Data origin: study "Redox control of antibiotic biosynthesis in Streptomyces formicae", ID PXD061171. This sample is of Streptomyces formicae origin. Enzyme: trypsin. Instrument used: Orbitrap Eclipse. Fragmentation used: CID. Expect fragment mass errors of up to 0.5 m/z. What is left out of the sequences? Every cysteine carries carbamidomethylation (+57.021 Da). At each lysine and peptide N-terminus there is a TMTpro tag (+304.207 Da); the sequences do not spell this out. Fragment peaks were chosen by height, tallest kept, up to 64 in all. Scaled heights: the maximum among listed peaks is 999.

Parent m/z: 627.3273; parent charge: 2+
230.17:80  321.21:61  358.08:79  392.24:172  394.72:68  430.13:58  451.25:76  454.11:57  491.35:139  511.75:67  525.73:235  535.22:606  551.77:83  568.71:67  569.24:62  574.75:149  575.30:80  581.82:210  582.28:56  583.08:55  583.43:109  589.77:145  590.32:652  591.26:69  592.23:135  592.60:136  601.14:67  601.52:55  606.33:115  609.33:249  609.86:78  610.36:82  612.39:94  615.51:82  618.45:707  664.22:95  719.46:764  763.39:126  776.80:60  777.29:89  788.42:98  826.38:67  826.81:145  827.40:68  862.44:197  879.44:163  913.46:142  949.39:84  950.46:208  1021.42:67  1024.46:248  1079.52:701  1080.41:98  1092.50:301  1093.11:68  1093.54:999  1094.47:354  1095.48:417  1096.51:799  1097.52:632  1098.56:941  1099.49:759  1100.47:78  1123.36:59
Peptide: SVVECAER [99%]
PTMs: only the fixed ones
Chemical formula: C45[13C]7H89N13[15N]2O18S
Share of listed intensity explained: 34%
Observed mass: 1252.640 Da
Assignments:
ion	m/z
y3-NH3+	358.08
b1+	392.24
b2+	491.35
y4+	535.22
b3+	590.32
b3+ isotope	591.26
precursor-H2O++	618.45
y5+	664.22
b4+	719.46
y6+	763.39
y7+	862.44
b5+	879.44
b6+	950.46
b7+	1079.52
b7+ isotope	1080.41